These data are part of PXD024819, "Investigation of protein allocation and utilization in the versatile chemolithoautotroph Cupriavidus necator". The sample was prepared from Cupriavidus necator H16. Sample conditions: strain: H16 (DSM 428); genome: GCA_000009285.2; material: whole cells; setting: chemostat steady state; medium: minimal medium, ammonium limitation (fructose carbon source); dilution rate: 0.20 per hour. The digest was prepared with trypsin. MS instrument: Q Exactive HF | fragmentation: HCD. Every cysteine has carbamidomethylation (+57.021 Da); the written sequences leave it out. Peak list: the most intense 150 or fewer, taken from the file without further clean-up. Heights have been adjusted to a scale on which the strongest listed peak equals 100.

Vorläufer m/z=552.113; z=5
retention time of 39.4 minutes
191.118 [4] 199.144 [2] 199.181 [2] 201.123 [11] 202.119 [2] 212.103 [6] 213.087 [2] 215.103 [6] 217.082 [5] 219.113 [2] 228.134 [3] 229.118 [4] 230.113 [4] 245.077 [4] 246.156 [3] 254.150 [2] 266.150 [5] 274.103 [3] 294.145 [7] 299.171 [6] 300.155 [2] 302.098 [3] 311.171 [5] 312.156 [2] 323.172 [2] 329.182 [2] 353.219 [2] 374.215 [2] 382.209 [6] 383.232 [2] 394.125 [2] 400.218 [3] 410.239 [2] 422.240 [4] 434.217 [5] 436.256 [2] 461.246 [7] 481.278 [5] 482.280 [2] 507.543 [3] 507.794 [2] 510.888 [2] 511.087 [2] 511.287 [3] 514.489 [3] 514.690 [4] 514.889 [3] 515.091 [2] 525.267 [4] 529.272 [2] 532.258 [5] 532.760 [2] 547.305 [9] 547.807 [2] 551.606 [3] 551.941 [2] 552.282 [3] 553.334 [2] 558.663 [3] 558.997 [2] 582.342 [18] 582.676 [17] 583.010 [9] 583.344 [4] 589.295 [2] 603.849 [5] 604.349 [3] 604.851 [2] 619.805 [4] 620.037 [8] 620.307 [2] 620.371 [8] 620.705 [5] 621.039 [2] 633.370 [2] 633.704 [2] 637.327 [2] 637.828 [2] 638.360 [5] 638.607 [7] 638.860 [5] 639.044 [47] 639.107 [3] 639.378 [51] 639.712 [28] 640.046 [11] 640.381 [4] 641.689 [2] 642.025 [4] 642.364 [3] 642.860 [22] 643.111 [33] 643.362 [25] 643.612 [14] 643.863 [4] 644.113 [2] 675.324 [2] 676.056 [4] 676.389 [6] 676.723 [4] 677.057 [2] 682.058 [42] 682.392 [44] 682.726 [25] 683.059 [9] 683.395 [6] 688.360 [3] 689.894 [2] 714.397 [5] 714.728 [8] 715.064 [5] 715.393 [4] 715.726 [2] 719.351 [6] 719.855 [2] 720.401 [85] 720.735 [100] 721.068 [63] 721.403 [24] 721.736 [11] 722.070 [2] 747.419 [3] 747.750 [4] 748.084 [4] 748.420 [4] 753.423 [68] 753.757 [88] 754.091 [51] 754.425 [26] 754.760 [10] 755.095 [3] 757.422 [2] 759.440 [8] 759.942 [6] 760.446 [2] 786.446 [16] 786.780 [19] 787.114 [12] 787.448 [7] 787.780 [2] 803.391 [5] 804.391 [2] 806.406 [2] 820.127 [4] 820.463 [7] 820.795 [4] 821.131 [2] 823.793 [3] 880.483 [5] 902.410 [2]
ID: AVQTVVDEGLARPTLIGRPHVIQMR
Confidence: 0.99
PTMs: none; Molecular formula: C120H206N38O34S; Calculated mass: 2755.5279 Da; Intensity explained: 73%; Cleavages seen: 14 of 24; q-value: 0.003; Taxon: Cupriavidus necator; Precursor neutral mass: 2755.529 Da; Residues the ladder does not order: A1-Q3, P13-L15, I16-R18, P19-V21, Q23-R25
What each peak is: 199.14 is internal-VV | 201.12 is internal-TV | 202.12 is internal-QT-28 | 212.10 is internal-QT-18 | 215.10 is internal-VD | 217.08 is internal-DE-28 | 228.13 is internal-VQ | 230.11 is internal-QT | 245.08 is internal-DE | 299.17 is b3 | 300.16 is internal-EGL | 302.10 is internal-DEG | 311.17 is internal-VQT-18 | 329.18 is internal-VQT | 382.21 is b4-18 | 400.22 is b4 | 434.22 is y3 | 481.28 is b5-18 | 482.28 is b5-18 isotope | 547.31 is y4 | 558.66 is y14^3 | 559.00 is y14^3 isotope | 582.34 is y15^3 | 582.68 is y15^3 isotope | 583.01 is y15^3 2nd isotope | 583.34 is y15^3 3rd isotope | 603.85 is y10^2 | 604.35 is y10^2 isotope | 604.85 is y10^2 2nd isotope | 620.04 is y16^3 | 620.37 is y16^3 isotope | 620.71 is y16^3 2nd isotope | 621.04 is y16^3 3rd isotope | 639.04 is y17^3 | 639.38 is y17^3 isotope | 639.71 is y17^3 2nd isotope | 640.05 is y17^3 3rd isotope | 682.06 is y18^3 | 682.39 is y18^3 isotope | 682.73 is y18^3 2nd isotope | 683.06 is y18^3 3rd isotope | 689.89 is prec^4 | 720.40 is y19^3 | 720.74 is y19^3 isotope | 721.07 is y19^3 2nd isotope | 721.40 is y19^3 3rd isotope | 753.42 is y20^3 | 753.76 is y20^3 isotope | 754.09 is y20^3 2nd isotope | 754.43 is y20^3 3rd isotope | 759.44 is y13^2 | 759.94 is y13^2 isotope | 760.45 is y13^2 2nd isotope | 786.45 is y21^3 | 786.78 is y21^3 isotope | 787.11 is y21^3 2nd isotope | 787.45 is y21^3 3rd isotope | 820.13 is y22^3 | 820.46 is y22^3 isotope | 820.80 is y22^3 2nd isotope | 821.13 is y22^3 3rd isotope | 880.48 is y7